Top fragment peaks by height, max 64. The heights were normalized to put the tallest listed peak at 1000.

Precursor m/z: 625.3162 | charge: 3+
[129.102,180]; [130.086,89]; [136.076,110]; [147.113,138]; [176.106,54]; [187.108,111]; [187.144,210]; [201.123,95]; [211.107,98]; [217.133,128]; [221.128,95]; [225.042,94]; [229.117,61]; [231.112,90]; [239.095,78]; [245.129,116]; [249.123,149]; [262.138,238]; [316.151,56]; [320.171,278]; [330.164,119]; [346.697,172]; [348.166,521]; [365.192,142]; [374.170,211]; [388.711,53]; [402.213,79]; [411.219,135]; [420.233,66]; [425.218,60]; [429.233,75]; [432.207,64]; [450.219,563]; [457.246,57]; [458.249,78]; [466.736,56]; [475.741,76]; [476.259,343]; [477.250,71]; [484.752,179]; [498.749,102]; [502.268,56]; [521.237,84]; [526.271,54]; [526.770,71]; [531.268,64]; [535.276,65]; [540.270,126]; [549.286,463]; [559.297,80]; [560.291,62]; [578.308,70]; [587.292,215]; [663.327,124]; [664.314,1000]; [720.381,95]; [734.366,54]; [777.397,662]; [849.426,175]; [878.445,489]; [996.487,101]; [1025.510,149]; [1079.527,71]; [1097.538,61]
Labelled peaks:
y1 147.113
y2 262.138
y4 450.219
y5 549.286
y6 664.314
y7 777.397
y8 878.445
y9 1025.510
b2 211.107
b3 348.166
b4 476.259
b6 720.381
b7 849.426
b7^2+ 425.218
b8 996.487
b8^2+ 498.749
b9 1097.538
b11^2+ 663.327
y1-H2O 129.102
y1-NH3 130.086
y4-H2O 432.207
b4-H2O 458.249
b9-H2O 1079.527
b9-H2O^2+ 540.270
a3 320.171
VT internal 201.123
PF-CO internal 217.133
FT-CO internal 221.128
LD internal 229.117
FT-H2O internal 231.112
PF internal 245.129
FT internal 249.123
DVT internal 316.151
TLD internal 330.164
PFE internal 374.170
TLDV internal 429.233
KPFE internal 502.268
PFEF internal 521.237
Best hit: LN[Ammonia-loss]HKPFEFTLDVTSDK (more likely than not)
Neutral mass: 1872.927 Da

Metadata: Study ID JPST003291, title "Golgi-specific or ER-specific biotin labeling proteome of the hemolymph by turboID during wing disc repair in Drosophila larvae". The specimen is from Drosophila melanogaster. The sample: material: larval hemolymph; genotype: fat body Mgat2-V5-TurboID (Golgi-targeted); treatment: wing disc ablation. Proteins were subjected to digestion with trypsin. Fragmentation by HCD; spectra measured on Q Exactive.